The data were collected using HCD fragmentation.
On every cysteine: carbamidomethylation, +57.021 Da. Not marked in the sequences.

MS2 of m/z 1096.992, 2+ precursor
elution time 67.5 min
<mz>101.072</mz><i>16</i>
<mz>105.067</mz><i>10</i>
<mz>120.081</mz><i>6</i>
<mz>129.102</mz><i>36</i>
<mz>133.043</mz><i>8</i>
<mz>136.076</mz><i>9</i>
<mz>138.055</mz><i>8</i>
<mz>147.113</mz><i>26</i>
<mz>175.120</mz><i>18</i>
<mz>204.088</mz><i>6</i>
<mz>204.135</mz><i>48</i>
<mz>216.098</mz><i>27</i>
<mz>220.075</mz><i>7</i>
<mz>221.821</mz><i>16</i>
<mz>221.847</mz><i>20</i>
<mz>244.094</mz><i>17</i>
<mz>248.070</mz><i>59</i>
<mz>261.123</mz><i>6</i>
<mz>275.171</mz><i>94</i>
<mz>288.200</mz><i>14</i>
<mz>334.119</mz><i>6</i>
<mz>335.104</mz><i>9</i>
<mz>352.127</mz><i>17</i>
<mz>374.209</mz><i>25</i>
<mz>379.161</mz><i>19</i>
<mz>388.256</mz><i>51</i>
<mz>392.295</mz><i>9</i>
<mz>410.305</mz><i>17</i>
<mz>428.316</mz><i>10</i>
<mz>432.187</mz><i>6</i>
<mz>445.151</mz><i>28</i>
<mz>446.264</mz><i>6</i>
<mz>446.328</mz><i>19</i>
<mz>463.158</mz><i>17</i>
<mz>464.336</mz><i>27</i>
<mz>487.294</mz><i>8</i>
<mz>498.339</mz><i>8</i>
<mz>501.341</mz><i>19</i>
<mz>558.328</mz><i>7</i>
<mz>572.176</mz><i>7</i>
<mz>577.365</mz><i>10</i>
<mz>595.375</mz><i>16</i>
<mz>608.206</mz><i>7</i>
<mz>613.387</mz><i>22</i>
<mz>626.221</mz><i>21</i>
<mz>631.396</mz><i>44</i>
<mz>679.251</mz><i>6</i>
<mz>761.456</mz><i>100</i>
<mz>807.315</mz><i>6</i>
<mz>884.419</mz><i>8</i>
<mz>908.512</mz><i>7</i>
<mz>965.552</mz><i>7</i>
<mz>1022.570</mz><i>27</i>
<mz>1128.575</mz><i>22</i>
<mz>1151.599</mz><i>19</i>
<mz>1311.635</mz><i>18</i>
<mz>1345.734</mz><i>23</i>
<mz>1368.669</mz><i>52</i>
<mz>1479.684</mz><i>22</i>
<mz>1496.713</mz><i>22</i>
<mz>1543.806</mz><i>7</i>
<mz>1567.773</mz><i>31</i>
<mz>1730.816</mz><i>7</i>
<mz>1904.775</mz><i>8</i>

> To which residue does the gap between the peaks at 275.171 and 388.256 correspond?
gap=113.085; residue=leucine or isoleucine (L/I); residue mass=113.084

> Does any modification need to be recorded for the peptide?
No, none.

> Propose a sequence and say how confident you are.
SCSQYAQGCEGGFPYLIAGK
Conf.: 99%

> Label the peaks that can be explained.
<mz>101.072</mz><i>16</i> Imm-Q
<mz>105.067</mz><i>10</i> none
<mz>120.081</mz><i>6</i> Imm-F
<mz>129.102</mz><i>36</i> y1-18
<mz>133.043</mz><i>8</i> Imm-C(cam)
<mz>136.076</mz><i>9</i> Imm-Y
<mz>138.055</mz><i>8</i> none
<mz>147.113</mz><i>26</i> y1
<mz>175.120</mz><i>18</i> none
<mz>204.088</mz><i>6</i> none
<mz>204.135</mz><i>48</i> y2
<mz>216.098</mz><i>27</i> internal-SQ
<mz>220.075</mz><i>7</i> a2
<mz>221.821</mz><i>16</i> none
<mz>221.847</mz><i>20</i> none
<mz>244.094</mz><i>17</i> internal-EGG
<mz>248.070</mz><i>59</i> b2
<mz>261.123</mz><i>6</i> internal-PY
<mz>275.171</mz><i>94</i> y3
<mz>288.200</mz><i>14</i> none
<mz>334.119</mz><i>6</i> none
<mz>335.104</mz><i>9</i> b3
<mz>352.127</mz><i>17</i> none
<mz>374.209</mz><i>25</i> internal-PYL
<mz>379.161</mz><i>19</i> internal-SQY
<mz>388.256</mz><i>51</i> y4
<mz>392.295</mz><i>9</i> none
<mz>410.305</mz><i>17</i> none
<mz>428.316</mz><i>10</i> none
<mz>432.187</mz><i>6</i> none
<mz>445.151</mz><i>28</i> b4-18
<mz>446.264</mz><i>6</i> none
<mz>446.328</mz><i>19</i> none
<mz>463.158</mz><i>17</i> b4
<mz>464.336</mz><i>27</i> none
<mz>487.294</mz><i>8</i> internal-PYLI
<mz>498.339</mz><i>8</i> none
<mz>501.341</mz><i>19</i> y5
<mz>558.328</mz><i>7</i> internal-PYLIA
<mz>572.176</mz><i>7</i> none
<mz>577.365</mz><i>10</i> none
<mz>595.375</mz><i>16</i> none
<mz>608.206</mz><i>7</i> b5-18
<mz>613.387</mz><i>22</i> none
<mz>626.221</mz><i>21</i> b5
<mz>631.396</mz><i>44</i> none
<mz>679.251</mz><i>6</i> b6-18
<mz>761.456</mz><i>100</i> y7
<mz>807.315</mz><i>6</i> b7-18
<mz>884.419</mz><i>8</i> none
<mz>908.512</mz><i>7</i> y8
<mz>965.552</mz><i>7</i> y9
<mz>1022.570</mz><i>27</i> y10
<mz>1128.575</mz><i>22</i> none
<mz>1151.599</mz><i>19</i> y11
<mz>1311.635</mz><i>18</i> y12
<mz>1345.734</mz><i>23</i> none
<mz>1368.669</mz><i>52</i> y13
<mz>1479.684</mz><i>22</i> y14-17
<mz>1496.713</mz><i>22</i> y14
<mz>1543.806</mz><i>7</i> none
<mz>1567.773</mz><i>31</i> y15
<mz>1730.816</mz><i>7</i> y16
<mz>1904.775</mz><i>8</i> none

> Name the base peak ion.
m/z 761.456, ion y7, the last 7 residues (PYLIAGK), charge 1+.